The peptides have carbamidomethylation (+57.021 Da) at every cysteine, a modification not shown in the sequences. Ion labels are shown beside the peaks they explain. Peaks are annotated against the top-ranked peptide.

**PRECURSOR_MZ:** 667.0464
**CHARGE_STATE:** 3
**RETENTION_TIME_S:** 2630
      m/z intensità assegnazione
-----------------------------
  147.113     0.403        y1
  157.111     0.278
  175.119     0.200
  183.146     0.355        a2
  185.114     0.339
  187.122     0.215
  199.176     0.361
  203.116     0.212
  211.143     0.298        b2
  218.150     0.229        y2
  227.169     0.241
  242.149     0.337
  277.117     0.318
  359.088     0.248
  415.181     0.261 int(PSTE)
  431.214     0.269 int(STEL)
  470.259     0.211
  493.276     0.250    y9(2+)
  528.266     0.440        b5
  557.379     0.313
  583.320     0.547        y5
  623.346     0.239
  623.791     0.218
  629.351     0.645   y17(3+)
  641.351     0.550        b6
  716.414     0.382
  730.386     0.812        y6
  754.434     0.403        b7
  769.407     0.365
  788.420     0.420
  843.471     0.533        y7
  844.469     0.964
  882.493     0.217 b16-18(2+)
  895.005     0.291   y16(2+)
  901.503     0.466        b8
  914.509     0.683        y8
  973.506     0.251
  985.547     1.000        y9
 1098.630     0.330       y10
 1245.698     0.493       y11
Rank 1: LPSTELIFIAALFHDIAK
Reliability: near certain
Modified residues: none
Chemical formula: C96H151N21O25
Calculated monoisotopic mass: 1998.1190 Da
Intensity explained: 61%
Backbone bonds with an ion: 13 of 17
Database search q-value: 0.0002
Protein: Bifunctional uridylyltransferase/uridylyl-removing enzyme (glnD, Q8X8Y6)
Protein's organism: Escherichia coli
Observed mass: 1998.117 Da
Stretches of unproven order: S3-E5, H14-I16
Probably co-isolated: IINELEGIFEGAGWNVIK, 3+, precursor 668.03. Ions: b4 470.259, b7 769.407, y8 844.469, y9 973.506

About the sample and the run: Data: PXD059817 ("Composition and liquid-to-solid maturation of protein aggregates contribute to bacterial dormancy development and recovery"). Taxon: Escherichia coli. Sample details: material: cells; extract: insoluble protein aggregates (detergent-washed pellet). Digestion: trypsin. Instrument = Q Exactive HF.